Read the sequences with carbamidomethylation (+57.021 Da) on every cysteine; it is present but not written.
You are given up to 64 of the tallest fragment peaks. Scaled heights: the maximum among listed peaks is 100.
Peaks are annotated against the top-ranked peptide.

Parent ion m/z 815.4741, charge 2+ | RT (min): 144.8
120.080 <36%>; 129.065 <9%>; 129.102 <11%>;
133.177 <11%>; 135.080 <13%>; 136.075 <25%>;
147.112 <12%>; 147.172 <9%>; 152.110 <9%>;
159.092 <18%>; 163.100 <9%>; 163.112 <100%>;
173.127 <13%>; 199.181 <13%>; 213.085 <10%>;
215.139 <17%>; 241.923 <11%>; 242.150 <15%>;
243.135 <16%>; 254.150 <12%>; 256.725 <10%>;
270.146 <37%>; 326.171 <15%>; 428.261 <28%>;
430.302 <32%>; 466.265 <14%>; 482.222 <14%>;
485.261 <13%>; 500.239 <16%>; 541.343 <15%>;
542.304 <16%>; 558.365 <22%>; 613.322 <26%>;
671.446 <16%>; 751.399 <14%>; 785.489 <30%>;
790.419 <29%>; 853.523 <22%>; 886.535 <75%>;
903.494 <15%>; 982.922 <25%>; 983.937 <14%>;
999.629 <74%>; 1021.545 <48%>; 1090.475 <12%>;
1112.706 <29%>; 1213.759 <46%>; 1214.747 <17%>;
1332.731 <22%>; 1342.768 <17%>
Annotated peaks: {"y1-H2O": 129.102, "y1": 147.112, "b3-H2O": 270.146, "y4": 430.302, "b5-H2O": 500.239, "y5-NH3": 541.343, "y5": 558.365, "b6-H2O": 613.322, "y6": 671.446, "y7": 785.489, "y8": 886.535, "y9": 999.629, "y10": 1112.706, "y11": 1213.759, "y12": 1342.768}
ID: SSIETLLTNIQGLLK - firm
Calculated monoisotopic mass: 1628.9349 Da
Precursor mass error: -0.8 ppm
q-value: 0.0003
Species: Homo sapiens
Neutral mass: 1628.934 Da

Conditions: The origin of the sample is Homo sapiens. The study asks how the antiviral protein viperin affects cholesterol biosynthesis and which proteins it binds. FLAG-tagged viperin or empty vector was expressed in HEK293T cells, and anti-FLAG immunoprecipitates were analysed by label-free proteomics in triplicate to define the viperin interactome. Recorded for this sample: strain: HEK293T; material: cells; genotype: 3x-FLAG empty vector; treatment: anti-FLAG pull-down; extract: anti-FLAG immunoprecipitation. Proteolysis: trypsin. Peptides were fragmented with HCD and the spectra were recorded on Orbitrap Fusion.